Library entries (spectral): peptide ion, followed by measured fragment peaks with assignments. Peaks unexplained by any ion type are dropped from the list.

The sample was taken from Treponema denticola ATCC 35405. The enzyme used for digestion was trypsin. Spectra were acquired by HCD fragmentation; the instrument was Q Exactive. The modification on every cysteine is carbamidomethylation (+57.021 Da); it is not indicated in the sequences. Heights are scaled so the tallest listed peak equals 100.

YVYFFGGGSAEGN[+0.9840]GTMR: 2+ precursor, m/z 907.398
120.081 26 immonium F
136.076 88 immonium Y
158.093 2 y1-NH3
175.119 16 y1
205.097 2 FG internal
235.144 65 a2
262.119 2 FGG internal
263.139 67 b2
267.150 8 FF-CO internal
283.145 37 YF-CO internal
289.133 4 y2-NH3
295.145 6 FF internal
306.159 3 y2
311.139 24 YF internal
352.166 2 FFG internal
407.206 2 y3
410.208 6 VYF internal
426.203 19 b3
446.219 4 y4-H2O
447.202 4 y4-NH3
458.209 6 YFF internal
464.229 100 y4
561.245 8 y5-H2O
562.232 3 y5-NH3
579.256 9 y5
619.251 5 y6-NH3
636.277 24 y6
765.320 8 y7
836.358 9 y8
923.390 7 y9
980.411 9 y10
1037.434 15 y11
1076.444 4 y12-H2O
1077.432 2 y12-NH3
1094.455 52 y12
1223.512 2 y13-H2O
1241.524 36 y13
1388.591 15 y14
1551.654 9 y15
Reliability: very high, 99%